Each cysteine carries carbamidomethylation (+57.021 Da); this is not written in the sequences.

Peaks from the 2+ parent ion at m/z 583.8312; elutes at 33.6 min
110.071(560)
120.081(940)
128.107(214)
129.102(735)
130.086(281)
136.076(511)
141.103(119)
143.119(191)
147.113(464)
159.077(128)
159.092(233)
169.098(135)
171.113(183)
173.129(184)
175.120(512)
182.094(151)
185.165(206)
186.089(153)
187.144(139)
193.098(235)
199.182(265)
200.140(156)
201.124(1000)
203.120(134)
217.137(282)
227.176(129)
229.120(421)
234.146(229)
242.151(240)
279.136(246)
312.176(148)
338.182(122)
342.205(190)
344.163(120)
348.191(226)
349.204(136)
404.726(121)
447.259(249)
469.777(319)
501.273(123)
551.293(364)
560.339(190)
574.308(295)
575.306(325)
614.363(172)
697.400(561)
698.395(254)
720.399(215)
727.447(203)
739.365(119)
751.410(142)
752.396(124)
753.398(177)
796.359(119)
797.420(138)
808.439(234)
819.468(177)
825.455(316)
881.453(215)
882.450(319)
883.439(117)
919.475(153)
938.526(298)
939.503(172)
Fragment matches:
mz,ion
110.07,imm. H
129.10,y1-H2O
130.09,y1-NH3
147.11,y1
201.12,a2
229.12,b2
234.15,y2
342.21,b3
348.19,y3
349.20,y6++
404.73,y7-NH3++
447.26,y4
469.78,y8++
560.34,y5
575.31,precursor-NH3++
697.40,y6
720.40,b6
808.44,y7-NH3
819.47,b7
825.46,y7
938.53,y8
Peptide candidates:
1. DILQHLVNSK: 99%
Modified residues: none | Calculated mass: 1165.6455 Da | Precursor error: +2.0 ppm | Backbone bonds with an ion: 8 of 9

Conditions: The sample derives from Scophthalmus maximus. The sample: material: liver lipid droplets; time: 48 hours post-injection; treatment: PBS injection (control). The peptides come from proteins digested with trypsin. Recorded with HCD fragmentation (instrument: Q Exactive HF).